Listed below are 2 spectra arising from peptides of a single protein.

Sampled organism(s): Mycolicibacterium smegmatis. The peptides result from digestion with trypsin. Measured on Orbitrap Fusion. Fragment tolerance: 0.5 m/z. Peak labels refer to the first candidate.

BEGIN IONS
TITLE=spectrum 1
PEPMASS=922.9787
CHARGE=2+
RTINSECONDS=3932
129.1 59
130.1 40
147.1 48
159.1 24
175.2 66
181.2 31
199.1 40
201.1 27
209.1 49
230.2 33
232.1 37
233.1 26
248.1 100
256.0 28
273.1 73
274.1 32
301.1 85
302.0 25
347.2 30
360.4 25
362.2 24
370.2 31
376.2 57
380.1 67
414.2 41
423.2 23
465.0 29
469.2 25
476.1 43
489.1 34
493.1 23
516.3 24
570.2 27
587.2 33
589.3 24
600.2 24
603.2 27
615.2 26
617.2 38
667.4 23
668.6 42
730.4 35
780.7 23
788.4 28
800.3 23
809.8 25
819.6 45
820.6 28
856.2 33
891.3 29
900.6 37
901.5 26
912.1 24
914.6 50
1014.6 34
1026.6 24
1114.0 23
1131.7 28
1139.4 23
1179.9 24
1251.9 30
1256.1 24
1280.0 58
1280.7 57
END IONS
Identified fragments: 147.1: y1; 248.1: y2; 347.2: y3; 476.1: y4; 819.6: y7; 301.1: b2; 414.2: b3; 1026.6: b9; 1139.4: b10; 129.1: y1-H2O; 273.1: a2; 159.1: imm(W); 820.6: y7 iso1
Peptide: NWLGLNRGDLTEEVTK
Conf.: 0.99
Alternatives: nothing close

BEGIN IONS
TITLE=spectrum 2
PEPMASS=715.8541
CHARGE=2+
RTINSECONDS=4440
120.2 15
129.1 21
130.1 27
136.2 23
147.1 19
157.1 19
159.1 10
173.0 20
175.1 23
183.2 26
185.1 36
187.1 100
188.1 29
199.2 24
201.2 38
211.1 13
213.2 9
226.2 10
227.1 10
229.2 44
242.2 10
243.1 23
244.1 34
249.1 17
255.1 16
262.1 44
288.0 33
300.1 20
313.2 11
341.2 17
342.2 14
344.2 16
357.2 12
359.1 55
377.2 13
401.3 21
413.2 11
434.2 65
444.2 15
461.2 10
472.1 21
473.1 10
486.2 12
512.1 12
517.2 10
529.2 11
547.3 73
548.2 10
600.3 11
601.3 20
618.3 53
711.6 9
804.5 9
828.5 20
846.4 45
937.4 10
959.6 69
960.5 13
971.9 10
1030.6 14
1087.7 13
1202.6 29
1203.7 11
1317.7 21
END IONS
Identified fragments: 147.1: y1; 262.1: y2; 377.2: y3; 434.2: y4; 547.3: y5; 618.3: y6; 359.1: y7 2+; 846.4: y8; 959.6: y9; 1030.6: y10; 1087.7: y11; 1202.6: y12; 1317.7: y13; 229.2: b2; 344.2: b3; 401.3: b4; 472.1: b5; 129.1: y1-H2O; 130.1: y1-NH3; 601.3: y6-NH3; 211.1: b2-H2O; 201.2: a2; 444.2: a5; 548.2: y5 iso1; 960.5: y9 iso1; 1203.7: y12 iso1
Peptide: IDDGALEVALGDDK
Conf.: 0.99
Alternatives: nothing close

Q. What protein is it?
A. Malate synthase G (glcB, I7FMS9).

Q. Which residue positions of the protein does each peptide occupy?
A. IDDGALEVALGDDK (195-208), NWLGLNRGDLTEEVTK (292-307).

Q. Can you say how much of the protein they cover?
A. The covered part amounts to 30 of 732 residues (4%).